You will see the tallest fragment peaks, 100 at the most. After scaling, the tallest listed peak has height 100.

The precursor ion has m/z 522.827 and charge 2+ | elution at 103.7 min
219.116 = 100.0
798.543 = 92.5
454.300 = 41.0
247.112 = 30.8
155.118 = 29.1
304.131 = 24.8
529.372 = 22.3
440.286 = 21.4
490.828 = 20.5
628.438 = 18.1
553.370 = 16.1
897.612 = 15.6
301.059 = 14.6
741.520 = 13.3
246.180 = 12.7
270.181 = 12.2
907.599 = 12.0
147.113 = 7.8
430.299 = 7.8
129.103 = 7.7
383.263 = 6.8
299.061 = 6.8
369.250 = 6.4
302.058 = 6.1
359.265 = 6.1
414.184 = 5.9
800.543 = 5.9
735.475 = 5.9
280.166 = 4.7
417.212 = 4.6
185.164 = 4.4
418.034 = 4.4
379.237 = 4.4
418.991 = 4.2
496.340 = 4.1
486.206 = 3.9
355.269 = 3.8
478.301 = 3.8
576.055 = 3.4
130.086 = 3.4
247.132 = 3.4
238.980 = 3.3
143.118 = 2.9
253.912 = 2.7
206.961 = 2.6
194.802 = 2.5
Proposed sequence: M[Oxidation]VGLVVAIVK (almost certain)
Modified residues: oxidation on M1
Molecular formula: C48H89N11O12S
Calculated mass: 1043.6413 Da
Backbone bonds with an ion: 9 of 9
Protein match: Pseudouridylate synthase 1 homolog (PUS1, Q9Y606)
Taxon: Homo sapiens
Interpreted peaks:
| m/z | ion |
|---|---|
| 129.103 | y1-H2O |
| 130.086 | y1-NH3 |
| 147.113 | y1 |
| 219.116 | a2 |
| 246.180 | y2 |
| 247.112 | b2 |
| 270.181 | internal VGL |
| 304.131 | b3 |
| 359.265 | y3 |
| 369.250 | internal VGLV |
| 383.263 | internal LVVA |
| 417.212 | b4 |
| 430.299 | y4 |
| 490.828 | p-CH4SO^2 |
| 529.372 | y5 |
| 628.438 | y6 |
| 735.475 | b8-CH4SO |
| 741.520 | y7 |
| 798.543 | y8 |
| 897.612 | y9 |

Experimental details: Source species: Homo sapiens. Sample conditions: run type: fraction series; strain: HEK293; material: cells; dose: 250 µg peptide; fraction: 06. Proteins were cut into peptides with trypsin. Peptides were fragmented with HCD.